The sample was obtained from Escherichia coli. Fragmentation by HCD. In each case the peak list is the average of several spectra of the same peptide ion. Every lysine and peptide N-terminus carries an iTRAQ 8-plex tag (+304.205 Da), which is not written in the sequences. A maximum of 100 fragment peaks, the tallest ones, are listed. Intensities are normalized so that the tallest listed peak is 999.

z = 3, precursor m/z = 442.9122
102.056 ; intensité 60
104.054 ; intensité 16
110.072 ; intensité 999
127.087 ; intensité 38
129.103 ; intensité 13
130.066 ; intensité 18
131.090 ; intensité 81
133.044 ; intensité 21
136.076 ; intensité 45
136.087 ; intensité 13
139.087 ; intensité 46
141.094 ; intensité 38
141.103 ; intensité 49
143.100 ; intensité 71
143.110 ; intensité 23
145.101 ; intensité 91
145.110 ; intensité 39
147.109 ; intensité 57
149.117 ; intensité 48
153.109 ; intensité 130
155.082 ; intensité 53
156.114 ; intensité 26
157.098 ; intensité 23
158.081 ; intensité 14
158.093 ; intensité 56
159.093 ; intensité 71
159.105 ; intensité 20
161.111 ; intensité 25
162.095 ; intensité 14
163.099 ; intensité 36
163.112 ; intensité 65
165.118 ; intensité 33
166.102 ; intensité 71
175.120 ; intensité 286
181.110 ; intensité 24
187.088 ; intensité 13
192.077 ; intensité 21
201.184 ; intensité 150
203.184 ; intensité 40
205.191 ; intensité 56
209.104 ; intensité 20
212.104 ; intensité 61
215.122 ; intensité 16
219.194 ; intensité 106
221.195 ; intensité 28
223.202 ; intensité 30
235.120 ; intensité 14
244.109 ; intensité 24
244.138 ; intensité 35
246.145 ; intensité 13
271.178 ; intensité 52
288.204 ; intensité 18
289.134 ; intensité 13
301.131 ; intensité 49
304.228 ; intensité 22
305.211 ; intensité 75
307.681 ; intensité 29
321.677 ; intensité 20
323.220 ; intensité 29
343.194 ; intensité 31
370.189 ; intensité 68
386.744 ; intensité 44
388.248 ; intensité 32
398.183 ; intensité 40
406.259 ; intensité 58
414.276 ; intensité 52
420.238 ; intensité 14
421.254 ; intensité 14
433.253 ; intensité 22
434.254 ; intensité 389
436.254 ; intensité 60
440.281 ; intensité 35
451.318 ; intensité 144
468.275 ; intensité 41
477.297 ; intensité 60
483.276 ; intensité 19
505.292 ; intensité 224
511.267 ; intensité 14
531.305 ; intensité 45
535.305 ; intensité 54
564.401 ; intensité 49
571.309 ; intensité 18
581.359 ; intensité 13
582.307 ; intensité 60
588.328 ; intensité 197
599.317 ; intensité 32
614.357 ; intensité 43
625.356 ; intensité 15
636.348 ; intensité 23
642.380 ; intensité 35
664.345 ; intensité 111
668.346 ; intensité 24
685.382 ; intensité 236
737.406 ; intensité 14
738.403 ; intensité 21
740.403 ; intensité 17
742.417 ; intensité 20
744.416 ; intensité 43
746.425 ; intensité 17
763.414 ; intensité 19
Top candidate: EAHPGGWLR, very strong
Matched intensity: 54%; Backbone bonds with an ion: 7 of 8; From protein: NAD-dependent dihydropyrimidine dehydrogenase subunit PreT (preT, P76440); Position in protein: 156-164; Taxon: Escherichia coli; Order taken from the database: G6-W7
What each peak is: 102.056 (immonium E); 110.072 (immonium H); 127.087 (internal PG-CO); 155.082 (internal PG); 158.093 (y1-NH3); 159.093 (immonium W); 175.120 (y1); 181.110 (internal AH-CO); 209.104 (internal AH); 212.104 (internal PGG); 235.120 (internal HP); 244.109 (internal GW); 271.178 (y2-NH3); 288.204 (y2); 301.131 (internal GGW); 305.211 (intact tag); 321.677 (b3++); 343.194 (y6++); 398.183 (internal PGGW); 406.259 (a1); 434.254 (b1); 477.297 (a2); 505.292 (b2); 511.267 (b7-H2O++); 531.305 (y4); 571.309 (y5-NH3); 588.328 (y5); 614.357 (a3); 668.346 (y6-NH3); 685.382 (y6)